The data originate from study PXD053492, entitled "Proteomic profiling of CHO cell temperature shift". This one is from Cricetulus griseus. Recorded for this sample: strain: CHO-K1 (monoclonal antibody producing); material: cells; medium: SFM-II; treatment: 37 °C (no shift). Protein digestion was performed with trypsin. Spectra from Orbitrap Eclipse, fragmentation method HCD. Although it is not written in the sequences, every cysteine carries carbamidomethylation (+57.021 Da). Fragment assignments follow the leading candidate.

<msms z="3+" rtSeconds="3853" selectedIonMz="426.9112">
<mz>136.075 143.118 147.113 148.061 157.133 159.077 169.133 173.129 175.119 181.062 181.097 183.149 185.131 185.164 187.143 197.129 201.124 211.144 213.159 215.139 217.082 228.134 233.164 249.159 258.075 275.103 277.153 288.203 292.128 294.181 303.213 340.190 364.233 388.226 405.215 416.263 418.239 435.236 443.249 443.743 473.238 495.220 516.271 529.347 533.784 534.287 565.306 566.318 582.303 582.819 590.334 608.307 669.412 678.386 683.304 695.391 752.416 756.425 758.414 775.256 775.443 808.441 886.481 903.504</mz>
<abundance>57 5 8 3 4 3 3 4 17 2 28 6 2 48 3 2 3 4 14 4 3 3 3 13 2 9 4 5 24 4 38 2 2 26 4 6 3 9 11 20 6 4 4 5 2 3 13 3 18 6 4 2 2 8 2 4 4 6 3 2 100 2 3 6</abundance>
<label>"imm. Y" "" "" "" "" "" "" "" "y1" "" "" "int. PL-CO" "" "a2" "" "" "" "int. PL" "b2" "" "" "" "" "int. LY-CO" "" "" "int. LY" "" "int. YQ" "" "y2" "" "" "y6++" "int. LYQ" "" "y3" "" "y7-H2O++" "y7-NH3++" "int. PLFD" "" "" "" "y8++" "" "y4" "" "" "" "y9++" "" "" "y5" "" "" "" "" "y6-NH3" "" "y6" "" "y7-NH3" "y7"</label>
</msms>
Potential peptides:
1. VLYQPLFDKR | 0.99
Molecular formula: C61H95N15O15; Mass error: -1.1 ppm; Share of listed intensity explained: 69%; Bond coverage: 9 of 9; Precursor neutral mass: 1277.712 Da; Specificity: one end was not made by the enzyme